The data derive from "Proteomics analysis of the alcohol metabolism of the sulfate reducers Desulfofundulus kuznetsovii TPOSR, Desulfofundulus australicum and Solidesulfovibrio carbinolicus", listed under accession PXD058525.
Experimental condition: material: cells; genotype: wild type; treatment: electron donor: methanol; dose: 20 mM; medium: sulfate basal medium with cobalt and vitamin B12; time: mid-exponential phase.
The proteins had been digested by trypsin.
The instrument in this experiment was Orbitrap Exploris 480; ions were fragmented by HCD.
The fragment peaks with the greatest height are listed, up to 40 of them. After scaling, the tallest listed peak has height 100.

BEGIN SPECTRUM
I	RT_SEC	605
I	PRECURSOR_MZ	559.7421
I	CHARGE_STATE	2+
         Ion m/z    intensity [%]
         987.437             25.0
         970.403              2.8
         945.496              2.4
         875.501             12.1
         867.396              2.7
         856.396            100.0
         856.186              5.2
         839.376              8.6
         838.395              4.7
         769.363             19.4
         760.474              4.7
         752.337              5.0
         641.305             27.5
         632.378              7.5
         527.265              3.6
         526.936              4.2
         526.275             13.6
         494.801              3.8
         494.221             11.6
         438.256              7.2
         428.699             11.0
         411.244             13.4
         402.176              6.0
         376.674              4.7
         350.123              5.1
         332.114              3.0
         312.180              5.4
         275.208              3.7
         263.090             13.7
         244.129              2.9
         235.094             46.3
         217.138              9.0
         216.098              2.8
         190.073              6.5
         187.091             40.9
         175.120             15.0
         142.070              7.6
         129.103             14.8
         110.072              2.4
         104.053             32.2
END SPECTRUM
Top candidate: MMSQDDVHR (confident, 99%)
Formula: C43H71N15O16S2 | Calculated monoisotopic mass: 1117.4645 Da | Intensity explained: 71% | Bonds covered: 8 of 8 | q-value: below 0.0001 | Protein: Chemotaxis protein CheA (C3Y92_11455, A0A4V0YQX3) | Neutral mass: 1117.470 Da | Residues whose order the peaks leave open: none
Assigned peaks: imm. M 104.05, imm. H 110.07, y1 175.12, internal SQ 216.10, a2 235.09, b2 263.09, y2 312.18, b3-H2O 332.11, b3 350.12, y6-NH3²⁺ 376.67, y3 411.24, y7²⁺ 428.70, y8²⁺ 494.22, y4 526.28, y5 641.31, y6-NH3 752.34, y6 769.36, y7-NH3 839.38, y7 856.40, y8-NH3 970.40, y8 987.44